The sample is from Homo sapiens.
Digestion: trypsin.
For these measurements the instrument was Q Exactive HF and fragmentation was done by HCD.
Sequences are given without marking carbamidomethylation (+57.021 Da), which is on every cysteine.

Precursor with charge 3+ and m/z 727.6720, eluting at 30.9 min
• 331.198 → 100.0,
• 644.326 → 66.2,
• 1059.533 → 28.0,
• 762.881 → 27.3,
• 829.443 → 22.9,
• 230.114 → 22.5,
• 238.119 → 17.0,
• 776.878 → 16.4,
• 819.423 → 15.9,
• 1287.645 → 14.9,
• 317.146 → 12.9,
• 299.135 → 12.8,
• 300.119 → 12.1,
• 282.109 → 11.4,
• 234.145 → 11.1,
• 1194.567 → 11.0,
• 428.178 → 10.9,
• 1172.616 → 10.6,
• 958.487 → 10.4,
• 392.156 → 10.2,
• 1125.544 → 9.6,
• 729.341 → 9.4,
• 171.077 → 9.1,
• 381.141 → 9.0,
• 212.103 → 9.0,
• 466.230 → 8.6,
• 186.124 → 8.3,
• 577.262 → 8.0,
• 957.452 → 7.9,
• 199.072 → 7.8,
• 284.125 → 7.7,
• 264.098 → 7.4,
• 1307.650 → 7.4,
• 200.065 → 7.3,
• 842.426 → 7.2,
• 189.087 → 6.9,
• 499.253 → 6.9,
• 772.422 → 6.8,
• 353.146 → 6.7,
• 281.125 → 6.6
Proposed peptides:
1. ESTQLS(ph)PADLTEGKPTDPSK (high)
Formula: C88H146N23O39P; Theoretical neutral mass: 2179.9886 Da; Precursor mass error: +2.6 ppm; Bonds covered: 9 of 19; Protein match: RNA cytosine C(5)-methyltransferase NSUN2 (NSUN2, Q08J23); Position in protein: 451-470; Order not fixed by the main ion series: E1-A8, P15-D17, S19-K20
Peak labels:
- 331.198: y3+
- 644.326: y6+
- 1059.533: y10+
- 762.881: y15-H3PO4++
- 829.443: y8+
- 230.114: internal TQ
- 819.423: y16-H3PO4++
- 1287.645: y12+
- 317.146: internal STQ
- 299.135: internal STQ-H2O
- 300.119: b3-H2O+
- 234.145: y2+
- 428.178: b4-H2O+
- 1172.616: y11+
- 958.487: y9+
- 1125.544: b11-H3PO4+
- 212.103: internal TQ-H2O
- 186.124: internal GK
- 199.072: b2-H2O+
- 284.125: internal PAD
- 189.087: a2+
- 772.422: y7+